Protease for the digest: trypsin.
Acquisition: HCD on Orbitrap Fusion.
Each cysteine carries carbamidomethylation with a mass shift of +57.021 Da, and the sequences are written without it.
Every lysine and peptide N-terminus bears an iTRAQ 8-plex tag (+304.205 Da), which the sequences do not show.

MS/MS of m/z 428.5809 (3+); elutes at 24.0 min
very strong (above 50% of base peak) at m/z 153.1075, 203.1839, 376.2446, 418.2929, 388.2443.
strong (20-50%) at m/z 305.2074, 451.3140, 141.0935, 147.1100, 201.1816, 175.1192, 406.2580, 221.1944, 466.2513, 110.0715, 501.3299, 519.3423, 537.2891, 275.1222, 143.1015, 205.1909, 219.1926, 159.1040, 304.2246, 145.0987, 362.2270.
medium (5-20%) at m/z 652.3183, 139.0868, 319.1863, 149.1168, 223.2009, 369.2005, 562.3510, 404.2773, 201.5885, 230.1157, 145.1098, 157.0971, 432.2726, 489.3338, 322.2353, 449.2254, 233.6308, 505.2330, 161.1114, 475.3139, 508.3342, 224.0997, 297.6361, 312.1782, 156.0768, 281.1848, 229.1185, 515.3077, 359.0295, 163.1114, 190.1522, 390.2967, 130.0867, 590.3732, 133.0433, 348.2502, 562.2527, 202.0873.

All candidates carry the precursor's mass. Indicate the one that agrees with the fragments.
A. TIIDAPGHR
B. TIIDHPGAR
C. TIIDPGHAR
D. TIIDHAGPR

A
Matched b and y ion counts: 9 for A, 5 for B, 5 for C and 5 for D.

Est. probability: 0.99
Marked peaks:
110.0715: imm(H)
175.1192: y1
233.6308: y4++
312.1782: y2
369.2005: y3
406.2580: b1
449.2254: y4-NH3
466.2513: y4
501.3299: b2-H2O
519.3423: b2
537.2891: y5
652.3183: y6